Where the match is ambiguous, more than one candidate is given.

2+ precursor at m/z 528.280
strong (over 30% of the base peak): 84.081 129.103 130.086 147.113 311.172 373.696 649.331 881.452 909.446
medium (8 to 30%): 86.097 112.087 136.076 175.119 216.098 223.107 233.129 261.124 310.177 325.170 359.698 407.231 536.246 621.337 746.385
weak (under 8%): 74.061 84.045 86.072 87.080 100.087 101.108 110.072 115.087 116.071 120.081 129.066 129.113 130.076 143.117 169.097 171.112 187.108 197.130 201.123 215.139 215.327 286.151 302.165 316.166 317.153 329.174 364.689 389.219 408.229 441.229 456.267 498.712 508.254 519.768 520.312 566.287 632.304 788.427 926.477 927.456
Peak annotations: 649.33 [b5], 147.11 [y1], 129.10 [y1-H2O], 130.09 [y1-NH3], 881.45 [a7], 84.08 [imm(K-NH3)], 373.70 [b6²⁺], 909.45 [b7], 536.25 [b4], 86.10 [imm(L/I)], 407.23 [y3], 621.34 [a5], 223.11 [a2], 233.13 [int(PY-CO)], 310.18 [y2], 325.17 [b5²⁺], 261.12 [int(PY)], 136.08 [imm(Y)], 746.39 [b6], 112.09 [imm(R-NH3)], 508.25 [a4], 788.43 [y6-NH3], 286.15 [int(RE)], 519.77 [prec-NH3²⁺], 129.11 [imm(R)], 520.31 [y4], 101.11 [imm(K)], 632.30 [b5-NH3], 364.69 [b6-H2O²⁺], 84.05 [imm(E-H2O)], 389.22 [y3-H2O], 316.17 [b5-H2O²⁺]
Leading candidate: SYRELPYK [very high]
Mods: none
Elemental formula: C49H74N12O14
Share of listed intensity explained: 79%
Bonds covered: 4 of 7
Protein's organism: Frankia alni
Neutral mass: 1054.545 Da
Residues whose order the peaks leave open: S1-E4

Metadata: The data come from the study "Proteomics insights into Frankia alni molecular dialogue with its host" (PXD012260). The sample is from Frankia alni ACN14a. Experimental condition: strain: ACN14a. Proteolysis was carried out with trypsin. Data were collected on Q Exactive.